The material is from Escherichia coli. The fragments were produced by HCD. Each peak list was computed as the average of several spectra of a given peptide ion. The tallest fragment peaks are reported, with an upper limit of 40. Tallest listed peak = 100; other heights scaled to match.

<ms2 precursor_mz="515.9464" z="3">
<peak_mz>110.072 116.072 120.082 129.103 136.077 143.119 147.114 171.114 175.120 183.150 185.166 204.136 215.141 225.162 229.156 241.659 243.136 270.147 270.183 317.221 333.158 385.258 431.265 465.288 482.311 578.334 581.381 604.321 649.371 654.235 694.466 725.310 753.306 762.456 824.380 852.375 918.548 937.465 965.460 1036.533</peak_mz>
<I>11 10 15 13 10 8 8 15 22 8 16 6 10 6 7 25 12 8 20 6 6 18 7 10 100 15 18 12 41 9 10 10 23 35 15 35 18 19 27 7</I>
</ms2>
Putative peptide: ASGTDEAVVLVPPIR and a sodium ion in place of a proton (+21.982 Da), position not fixed by the fragments
ID confidence: very strong
Protein's organism: Escherichia coli
Peak labels: 175.120 = y1, 385.258 = y3, 482.311 = y4, 241.659 = y4++, 581.381 = y5, 694.466 = y6, 654.235 = b7, 753.306 = b8, 852.375 = b9, 965.460 = b10, 465.288 = y4-NH3, 725.310 = a8, 824.380 = a9, 937.465 = a10, 143.119 = internal AV-CO, 171.114 = internal AV, 270.183 = internal AVV